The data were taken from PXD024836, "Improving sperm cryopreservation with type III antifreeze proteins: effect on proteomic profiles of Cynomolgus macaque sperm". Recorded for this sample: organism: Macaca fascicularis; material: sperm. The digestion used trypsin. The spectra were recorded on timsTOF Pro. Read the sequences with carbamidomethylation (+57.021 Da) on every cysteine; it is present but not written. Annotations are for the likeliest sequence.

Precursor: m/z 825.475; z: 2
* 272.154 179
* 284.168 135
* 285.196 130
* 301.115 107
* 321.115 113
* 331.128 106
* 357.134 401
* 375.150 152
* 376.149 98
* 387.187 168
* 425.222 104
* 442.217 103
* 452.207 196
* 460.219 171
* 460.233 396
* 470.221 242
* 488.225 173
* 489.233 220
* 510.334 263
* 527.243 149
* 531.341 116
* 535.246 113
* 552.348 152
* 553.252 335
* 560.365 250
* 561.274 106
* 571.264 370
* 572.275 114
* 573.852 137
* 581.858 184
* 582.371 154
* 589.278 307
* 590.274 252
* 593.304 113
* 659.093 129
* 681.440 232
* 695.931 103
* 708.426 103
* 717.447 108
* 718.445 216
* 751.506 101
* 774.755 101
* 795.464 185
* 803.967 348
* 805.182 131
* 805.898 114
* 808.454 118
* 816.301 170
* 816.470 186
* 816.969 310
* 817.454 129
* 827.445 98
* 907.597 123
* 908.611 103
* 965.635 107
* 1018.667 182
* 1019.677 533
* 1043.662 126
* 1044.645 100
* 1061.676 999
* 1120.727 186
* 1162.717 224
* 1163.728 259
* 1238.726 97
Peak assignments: {"y2": 284.168, "y4": 510.334, "y5": 681.440, "y7": 907.597, "y9": 1061.676, "y9 2+": 531.341, "y10": 1162.717, "y10 2+": 581.858, "y13 2+": 717.447, "b4": 375.150, "b5": 488.225, "b6": 589.278, "y9-NH3": 1044.645, "y13-H2O 2+": 708.426, "b4-H2O": 357.134, "b5-H2O": 470.221, "b6-H2O": 571.264, "parent-H2O 2+": 816.470, "parent-NH3 2+": 816.969, "int. DTGL": 387.187, "int. PGLLK[+43.0058]": 552.348, "y10 isotope": 1163.728}
Best candidate: TDTGLTPGLLK[+43.0058]ILHK [90%]
PTMs: carbamylation on K11
Theoretical neutral mass: 1648.9512 Da
Matched intensity: 43%
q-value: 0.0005
Measured neutral mass: 1648.935 Da
Order not shown by the fragments: T1-D2, T3-G4, P7-G8, H14-K15